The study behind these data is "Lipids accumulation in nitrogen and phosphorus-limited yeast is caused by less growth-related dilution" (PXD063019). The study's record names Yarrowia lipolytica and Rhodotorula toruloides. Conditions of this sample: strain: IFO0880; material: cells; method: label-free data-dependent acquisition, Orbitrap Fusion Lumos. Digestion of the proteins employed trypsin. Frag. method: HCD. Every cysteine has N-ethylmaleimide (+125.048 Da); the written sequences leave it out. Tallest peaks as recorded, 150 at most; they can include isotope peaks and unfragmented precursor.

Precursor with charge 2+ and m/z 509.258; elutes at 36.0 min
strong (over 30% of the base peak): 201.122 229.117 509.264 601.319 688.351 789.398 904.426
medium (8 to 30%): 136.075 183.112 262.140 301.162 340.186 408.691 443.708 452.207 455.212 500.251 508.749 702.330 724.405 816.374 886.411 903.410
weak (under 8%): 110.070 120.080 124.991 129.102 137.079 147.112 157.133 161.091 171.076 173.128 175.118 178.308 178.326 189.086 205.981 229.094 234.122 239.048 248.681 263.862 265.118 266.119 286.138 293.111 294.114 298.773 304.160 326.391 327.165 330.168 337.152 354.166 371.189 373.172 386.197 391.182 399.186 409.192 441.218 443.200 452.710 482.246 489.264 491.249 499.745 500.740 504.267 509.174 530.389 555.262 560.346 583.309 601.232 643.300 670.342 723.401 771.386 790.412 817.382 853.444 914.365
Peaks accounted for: y7 at 789.398; y5 at 601.319; y8 at 904.426; b2 at 229.117; a2 at 201.122; y6 at 688.351; parent-H2O^2+ at 500.251; y8-H2O at 886.411; y2 at 262.140; internal PLED at 455.212; y5^2+ at 301.162; y8-H2O^2+ at 443.708; internal PLE at 340.186; y3 at 391.182; y3-H2O at 373.172; internal TS at 189.086; y7-H2O^2+ at 386.197; b4-H2O at 399.186; internal TS-H2O at 171.076; b3 at 330.168; y7-H2O at 771.386; y1-H2O at 129.102; y5-H2O at 583.309; parent-NH3^2+ at 500.740; y4 at 504.267; y1 at 147.112; y6-H2O at 670.342; internal TS-CO at 161.091; internal TSP at 286.138
Match: LDTSPLEDK
Confidence in the match: 0.99
Mods: none
Formula: C43H72N10O18
Calculated monoisotopic mass: 1016.5026 Da
Matched intensity: 62%
Bond coverage: 8 of 8
From protein: glutamine--tRNA ligase (FGENESH: predicted gene_3.558, A0A0K3CGC5)